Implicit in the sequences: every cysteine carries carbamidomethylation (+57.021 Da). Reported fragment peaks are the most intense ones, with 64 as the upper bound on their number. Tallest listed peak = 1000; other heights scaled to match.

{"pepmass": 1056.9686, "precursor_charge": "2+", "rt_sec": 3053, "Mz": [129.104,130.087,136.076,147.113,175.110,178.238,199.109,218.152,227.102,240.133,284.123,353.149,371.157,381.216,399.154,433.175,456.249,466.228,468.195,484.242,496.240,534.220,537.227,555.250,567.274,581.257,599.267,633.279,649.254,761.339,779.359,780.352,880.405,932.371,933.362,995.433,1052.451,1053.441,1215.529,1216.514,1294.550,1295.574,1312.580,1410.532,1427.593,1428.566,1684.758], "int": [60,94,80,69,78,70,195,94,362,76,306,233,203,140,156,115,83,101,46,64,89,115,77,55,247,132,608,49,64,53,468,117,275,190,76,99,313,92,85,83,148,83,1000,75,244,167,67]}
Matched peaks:
- 129.104: y1-H2O
- 130.087: y1-NH3
- 136.076: imm Y
- 147.113: y1
- 175.110: a2
- 199.109: int TP
- 218.152: y2
- 227.102: int PE
- 284.123: int PEG
- 371.157: int PEGS
- 381.216: y3
- 399.154: int PDAD
- 433.175: int DPYG
- 484.242: int PEGSI
- 496.240: y4
- 534.220: int PYGDT
- 555.250: b6-H2O
- 567.274: y5
- 599.267: y11-H2O++
- 761.339: y7-H2O
- 779.359: y7
- 880.405: y8
- 995.433: y9
- 1052.451: y10
- 1215.529: y11
- 1294.550: y12-H2O
- 1312.580: y12
- 1427.593: y13
- 1684.758: y16
Best match: TTPEGSIDPYGDTPDADYAK
Probability: 99%
Error: +2.6 ppm | Share of listed intensity explained: 76% | Bonds covered: 13 of 19 | Measured neutral mass: 2111.923 Da

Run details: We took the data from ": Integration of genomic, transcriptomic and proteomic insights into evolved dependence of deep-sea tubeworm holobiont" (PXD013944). Experimental condition: organism: Paraescarpia echinospica with endosymbiont; material: trophosome; setting: deep-sea cold seep. Proteolysis: trypsin. Instrument = LTQ Orbitrap.